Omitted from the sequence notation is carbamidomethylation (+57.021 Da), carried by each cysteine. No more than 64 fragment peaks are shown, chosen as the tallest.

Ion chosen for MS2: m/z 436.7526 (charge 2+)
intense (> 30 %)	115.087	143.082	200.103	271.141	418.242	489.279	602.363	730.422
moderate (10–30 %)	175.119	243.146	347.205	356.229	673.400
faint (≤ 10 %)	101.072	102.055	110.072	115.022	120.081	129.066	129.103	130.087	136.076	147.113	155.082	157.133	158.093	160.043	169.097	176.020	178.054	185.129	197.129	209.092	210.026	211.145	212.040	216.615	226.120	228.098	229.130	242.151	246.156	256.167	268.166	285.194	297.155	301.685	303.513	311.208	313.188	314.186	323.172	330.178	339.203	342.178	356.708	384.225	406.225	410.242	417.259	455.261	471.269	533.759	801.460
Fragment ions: y1 +R at 175.119, y2 +A at 246.156, y3 +T at 347.205, y4 +A at 418.242, y5 +A at 489.279, y6 +L at 602.363, y6^2 at 301.685, y7 +A at 673.400, y8 +G at 730.422, y9 +A at 801.460, b2 +AA at 143.082, b3 +G at 200.103, b4 +A at 271.141, b5 +L at 384.225, b6 +A at 455.261, y1-NH3 at 158.093, y2-NH3 at 229.130, y3-NH3 at 330.178, y5-H2O at 471.269, y8-H2O^2 at 356.708, a2 at 115.087, a4 at 243.146, a5 at 356.229, int. AG-CO at 101.072, int. AG at 129.066, int. AL-CO at 157.133, int. AL at 185.129, int. GAL at 242.151, int. ALA at 256.167, int. AGAL at 313.188
Likeliest peptide: AAGALAATAR (high, 99%)
PTMs: none
Formula: C36H65N13O12
Precursor error: +3.5 ppm
Bond coverage: 9 of 9
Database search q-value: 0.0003
Protein match: Glycoside hydrolase family 9 protein (KB449_19600, A0ABT6TK39)
Location: 568-577
Neutral mass: 871.491 Da

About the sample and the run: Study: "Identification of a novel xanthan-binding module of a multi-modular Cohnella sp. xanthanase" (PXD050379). This one is from Cohnella sp. Conditions of this sample: strain: 56 VKM B-36720; genome: JAZDQE000000000; material: culture supernatant (secretome); extract: in-gel tryptic digest. Protein digestion was performed with trypsin. The peptide ions were fragmented by HCD; the mass spectrometer was Q Exactive HF.